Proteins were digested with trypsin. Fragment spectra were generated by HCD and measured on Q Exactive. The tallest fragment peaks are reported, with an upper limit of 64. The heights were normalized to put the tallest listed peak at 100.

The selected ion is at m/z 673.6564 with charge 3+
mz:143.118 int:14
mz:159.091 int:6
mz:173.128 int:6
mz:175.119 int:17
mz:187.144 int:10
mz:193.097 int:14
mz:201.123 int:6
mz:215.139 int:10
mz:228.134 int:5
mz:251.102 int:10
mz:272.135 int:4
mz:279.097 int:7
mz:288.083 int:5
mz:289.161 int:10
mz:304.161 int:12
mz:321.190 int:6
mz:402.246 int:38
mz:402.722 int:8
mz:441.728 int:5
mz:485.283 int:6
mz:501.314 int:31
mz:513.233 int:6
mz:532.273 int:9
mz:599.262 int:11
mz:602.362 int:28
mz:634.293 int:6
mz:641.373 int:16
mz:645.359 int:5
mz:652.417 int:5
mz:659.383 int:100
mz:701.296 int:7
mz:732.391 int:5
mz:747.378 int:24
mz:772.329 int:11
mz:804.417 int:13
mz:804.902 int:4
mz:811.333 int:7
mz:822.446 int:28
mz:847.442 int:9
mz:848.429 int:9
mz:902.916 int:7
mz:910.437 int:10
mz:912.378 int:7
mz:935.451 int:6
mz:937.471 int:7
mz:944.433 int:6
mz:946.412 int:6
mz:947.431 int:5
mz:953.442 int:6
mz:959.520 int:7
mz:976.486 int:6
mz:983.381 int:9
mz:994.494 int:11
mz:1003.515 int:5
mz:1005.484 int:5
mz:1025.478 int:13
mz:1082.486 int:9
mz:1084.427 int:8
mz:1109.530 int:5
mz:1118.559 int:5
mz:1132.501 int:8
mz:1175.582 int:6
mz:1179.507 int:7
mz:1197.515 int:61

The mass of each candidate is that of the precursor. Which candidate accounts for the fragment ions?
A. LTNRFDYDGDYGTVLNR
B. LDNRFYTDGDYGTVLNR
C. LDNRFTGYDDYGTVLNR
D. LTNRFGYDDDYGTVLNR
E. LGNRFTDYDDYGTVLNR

Which one? A, LTNRFDYDGDYGTVLNR. Counting the matched b and y ions gives 20 for A, 17 for B, 13 for C, 15 for D and 12 for E.

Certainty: 99%
What each peak is: 659.38 y6; 1197.52 b10; 402.25 y3; 501.31 y4; 822.45 y7; 602.36 y5; 747.38 b6; 175.12 y1; 641.37 y6-H2O; 599.26 b10 2+; 994.49 y9; 251.10 DY-CO internal; 187.14 a2; 910.44 b7; 289.16 y2; 215.14 b2; 1082.49 b9; 402.72 y7-H2O 2+; 937.47 y8; 1179.51 b10-H2O; 902.92 y15 2+; 279.10 DY internal; 485.28 b4; 976.49 y9-H2O; 321.19 y6-H2O 2+; 173.13 TV-CO internal; 953.44 y16 2+; 513.23 b8 2+; 201.12 TV internal; 944.43 y16-H2O 2+; 288.08 DGD internal; 228.13 LN internal; 1109.53 y10; 272.14 y2-NH3